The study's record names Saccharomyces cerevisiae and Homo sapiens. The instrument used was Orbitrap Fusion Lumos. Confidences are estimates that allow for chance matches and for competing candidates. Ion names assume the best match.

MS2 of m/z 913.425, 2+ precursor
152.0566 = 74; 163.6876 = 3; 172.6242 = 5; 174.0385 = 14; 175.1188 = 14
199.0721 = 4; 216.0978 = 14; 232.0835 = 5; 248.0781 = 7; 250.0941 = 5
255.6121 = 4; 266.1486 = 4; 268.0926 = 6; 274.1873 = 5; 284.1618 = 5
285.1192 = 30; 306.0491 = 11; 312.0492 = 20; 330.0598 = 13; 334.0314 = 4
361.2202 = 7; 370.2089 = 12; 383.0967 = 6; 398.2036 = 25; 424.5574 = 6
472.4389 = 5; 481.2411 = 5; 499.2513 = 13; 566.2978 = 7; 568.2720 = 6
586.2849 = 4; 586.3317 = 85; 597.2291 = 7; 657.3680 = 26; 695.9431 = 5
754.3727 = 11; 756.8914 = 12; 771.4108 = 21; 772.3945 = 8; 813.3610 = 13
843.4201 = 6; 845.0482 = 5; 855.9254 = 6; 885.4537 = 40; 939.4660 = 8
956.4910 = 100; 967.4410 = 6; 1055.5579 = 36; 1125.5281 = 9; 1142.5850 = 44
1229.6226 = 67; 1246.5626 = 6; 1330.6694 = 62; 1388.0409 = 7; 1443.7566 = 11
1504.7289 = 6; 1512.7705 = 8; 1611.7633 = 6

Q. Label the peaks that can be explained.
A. y1 = 175.1188 | b2-NH3 = 199.0721 | b2 = 216.0978 | y2 = 274.1873 | b3-H3PO4 = 285.1192 | y3 = 361.2202 | b3 = 383.0967 | b4-H3PO4 = 398.2036 | b5-H3PO4 = 499.2513 | b6-H3PO4 = 586.2849 | y5 = 586.3317 | b5 = 597.2291 | y6 = 657.3680 | y15-H3PO4²⁺ = 756.8914 | y7 = 771.4108 | b9-H3PO4 = 843.4201 | y8 = 885.4537 | y9-NH3 = 939.4660 | y9 = 956.4910 | y10 = 1055.5579 | y11 = 1142.5850 | y12 = 1229.6226 | y13 = 1330.6694 | y14 = 1443.7566 | y15-H3PO4 = 1512.7705

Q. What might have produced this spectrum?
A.
1) SQS(+79.97)LTSSVANNAPQSVR [firm, 99%]